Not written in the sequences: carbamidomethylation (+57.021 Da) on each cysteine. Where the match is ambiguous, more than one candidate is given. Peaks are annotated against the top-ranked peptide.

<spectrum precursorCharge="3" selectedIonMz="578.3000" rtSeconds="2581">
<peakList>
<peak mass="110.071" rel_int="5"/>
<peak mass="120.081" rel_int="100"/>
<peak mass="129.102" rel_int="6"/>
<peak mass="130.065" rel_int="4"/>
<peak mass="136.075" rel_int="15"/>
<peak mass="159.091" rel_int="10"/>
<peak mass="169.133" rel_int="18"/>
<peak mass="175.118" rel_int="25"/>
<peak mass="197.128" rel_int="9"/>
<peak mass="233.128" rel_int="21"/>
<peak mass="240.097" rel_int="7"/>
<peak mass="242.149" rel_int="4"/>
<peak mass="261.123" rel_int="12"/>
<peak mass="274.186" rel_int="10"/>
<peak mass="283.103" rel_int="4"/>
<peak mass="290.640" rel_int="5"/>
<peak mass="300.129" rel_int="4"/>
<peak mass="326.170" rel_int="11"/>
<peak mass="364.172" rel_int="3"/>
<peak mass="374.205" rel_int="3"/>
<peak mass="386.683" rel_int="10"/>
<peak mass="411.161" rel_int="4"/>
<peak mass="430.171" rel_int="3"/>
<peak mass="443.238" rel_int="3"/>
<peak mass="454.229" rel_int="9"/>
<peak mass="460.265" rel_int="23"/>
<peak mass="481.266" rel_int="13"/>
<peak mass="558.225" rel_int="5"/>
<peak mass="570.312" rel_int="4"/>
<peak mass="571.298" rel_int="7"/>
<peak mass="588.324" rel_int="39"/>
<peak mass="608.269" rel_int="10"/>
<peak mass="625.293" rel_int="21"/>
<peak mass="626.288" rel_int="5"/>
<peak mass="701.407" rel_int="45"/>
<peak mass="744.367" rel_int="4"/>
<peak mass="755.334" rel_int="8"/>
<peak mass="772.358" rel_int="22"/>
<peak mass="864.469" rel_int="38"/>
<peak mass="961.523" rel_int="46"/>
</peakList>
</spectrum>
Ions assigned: 120.081 is F immonium, 136.075 is Y immonium, 159.091 is W immonium, 169.133 is a2, 175.118 is y1, 197.128 is b2, 233.128 is internal PY-CO, 242.149 is internal LQ, 261.123 is internal PY, 274.186 is y2, 300.129 is internal QGN, 326.170 is b3, 374.205 is internal PYL, 443.238 is y3-NH3, 454.229 is b4, 460.265 is y3, 481.266 is y7++, 570.312 is y4-H2O, 571.298 is y4-NH3, 588.324 is y4, 608.269 is b6-NH3, 625.293 is b6, 701.407 is y5, 744.367 is a7, 755.334 is b7-NH3, 772.358 is b7, 864.469 is y6, 961.523 is y7
Hits:
* PVEQGNFPYLQWVR, almost certain
PTMs: none | Theoretical neutral mass: 1731.8733 Da | Share of listed intensity explained: 90% | From protein: Protein CutA (CUTA, O60888) | Position in protein: 152-165

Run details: Source organism: Homo sapiens. Fragment ions were generated by HCD.